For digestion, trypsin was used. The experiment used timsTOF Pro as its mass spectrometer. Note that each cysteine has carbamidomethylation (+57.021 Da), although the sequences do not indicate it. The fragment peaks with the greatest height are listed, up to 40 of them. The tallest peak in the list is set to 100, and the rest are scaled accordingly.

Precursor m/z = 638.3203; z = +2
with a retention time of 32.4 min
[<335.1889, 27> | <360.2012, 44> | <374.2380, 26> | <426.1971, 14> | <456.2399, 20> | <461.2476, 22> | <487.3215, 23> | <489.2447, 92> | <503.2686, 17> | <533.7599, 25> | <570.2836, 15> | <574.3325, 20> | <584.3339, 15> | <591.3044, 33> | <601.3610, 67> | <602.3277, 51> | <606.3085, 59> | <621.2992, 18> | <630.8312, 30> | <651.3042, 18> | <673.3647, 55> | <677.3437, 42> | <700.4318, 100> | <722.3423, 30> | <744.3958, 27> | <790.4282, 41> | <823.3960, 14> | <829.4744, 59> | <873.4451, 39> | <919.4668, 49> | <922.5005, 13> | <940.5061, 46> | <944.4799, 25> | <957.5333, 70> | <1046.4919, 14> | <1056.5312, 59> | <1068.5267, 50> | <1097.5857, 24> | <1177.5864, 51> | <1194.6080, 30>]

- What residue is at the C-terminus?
  Lysine (K).

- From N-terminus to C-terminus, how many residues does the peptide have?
  The peptide has 11 residues.

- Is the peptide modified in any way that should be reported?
  Yes: oxidation on M3.

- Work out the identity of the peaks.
  - 374.24: y3
- 456.24: internal EVNL
- 487.32: y4
- 584.33: y5-NH3
- 601.36: y5
- 700.43: y6
- 829.47: y7
- 940.51: y8-NH3
- 957.53: y8
- 1097.59: y10-CH4SO

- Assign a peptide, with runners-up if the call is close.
  NGM(ox)QEVNLNIK
Match confidence: firm, 99%

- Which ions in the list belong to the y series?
  y3, y4, y5, y6, y7 and y8.